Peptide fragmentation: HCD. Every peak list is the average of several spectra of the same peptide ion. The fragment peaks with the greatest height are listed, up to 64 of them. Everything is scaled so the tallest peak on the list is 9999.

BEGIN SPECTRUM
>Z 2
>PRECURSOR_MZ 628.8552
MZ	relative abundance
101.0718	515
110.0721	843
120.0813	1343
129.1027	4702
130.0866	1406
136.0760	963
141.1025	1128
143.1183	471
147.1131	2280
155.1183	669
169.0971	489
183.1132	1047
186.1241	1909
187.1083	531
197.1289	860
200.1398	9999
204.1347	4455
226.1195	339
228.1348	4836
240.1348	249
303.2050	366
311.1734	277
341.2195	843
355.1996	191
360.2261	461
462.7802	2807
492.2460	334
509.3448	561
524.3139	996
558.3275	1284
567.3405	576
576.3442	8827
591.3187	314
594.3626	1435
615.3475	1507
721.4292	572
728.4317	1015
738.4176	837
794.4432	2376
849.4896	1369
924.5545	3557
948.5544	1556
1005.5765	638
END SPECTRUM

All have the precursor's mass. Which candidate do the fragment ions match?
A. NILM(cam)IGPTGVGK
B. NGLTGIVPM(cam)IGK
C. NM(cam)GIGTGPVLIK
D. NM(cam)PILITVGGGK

Best fit: A

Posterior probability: 0.99
Fragment ions:
129.10	y1-18
130.09	y1-17
147.11	y1
186.12	y2-18
187.11	y2-17
200.14	a2
204.13	y2
228.13	b2
303.21	y3
341.22	b3
355.20	internal PTGV
360.23	y4
558.33	y6
615.35	y7
728.43	y8